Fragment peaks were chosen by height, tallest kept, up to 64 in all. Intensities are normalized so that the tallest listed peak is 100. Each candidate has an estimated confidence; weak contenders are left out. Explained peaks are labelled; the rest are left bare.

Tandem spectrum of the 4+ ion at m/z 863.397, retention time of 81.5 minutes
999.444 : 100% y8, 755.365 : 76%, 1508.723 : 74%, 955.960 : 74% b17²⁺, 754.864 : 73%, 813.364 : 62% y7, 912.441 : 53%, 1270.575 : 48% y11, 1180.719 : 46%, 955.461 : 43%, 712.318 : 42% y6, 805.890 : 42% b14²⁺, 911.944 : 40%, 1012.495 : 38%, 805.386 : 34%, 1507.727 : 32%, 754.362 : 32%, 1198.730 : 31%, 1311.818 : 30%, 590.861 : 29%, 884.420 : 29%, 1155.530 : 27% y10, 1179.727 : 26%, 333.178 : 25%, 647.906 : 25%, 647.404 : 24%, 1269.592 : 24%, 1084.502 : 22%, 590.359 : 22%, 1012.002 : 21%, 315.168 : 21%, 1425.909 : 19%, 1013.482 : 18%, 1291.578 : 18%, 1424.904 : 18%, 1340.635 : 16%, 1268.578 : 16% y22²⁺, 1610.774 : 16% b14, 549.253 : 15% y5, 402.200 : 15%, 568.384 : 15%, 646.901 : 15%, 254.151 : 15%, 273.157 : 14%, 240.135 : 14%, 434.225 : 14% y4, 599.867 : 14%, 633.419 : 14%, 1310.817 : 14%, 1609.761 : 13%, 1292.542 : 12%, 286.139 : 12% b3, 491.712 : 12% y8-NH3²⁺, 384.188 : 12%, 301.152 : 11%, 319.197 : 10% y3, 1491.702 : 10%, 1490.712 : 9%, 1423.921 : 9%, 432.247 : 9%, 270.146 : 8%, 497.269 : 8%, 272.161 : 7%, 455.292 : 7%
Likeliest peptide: AVDAETAEKAFK(cm)QYANDNGVDGVWTYDDATK
How sure: 25%
Next best: AVDAETAEK(cm)AFKQYANDNGVDGVWTYDDATK, 10%
Measured neutral mass: 3449.559 Da

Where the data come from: Sampled organism(s): Plasmodium falciparum 3D7. Formaldehyde cross-linked ring-stage parasites, nuclear chromatin sonicated, anti-HA immunoprecipitation of dCas9-3HA, on-bead trypsin/LysC digestion, C18 StageTip desalting; nanoLC-MS/MS data-dependent label-free on Q Exactive HF-X. Conditions of this sample: strain: 3D7. The peptides come from proteins digested with trypsin. The instrument was Q Exactive HF-X, and the fragmentation method was HCD.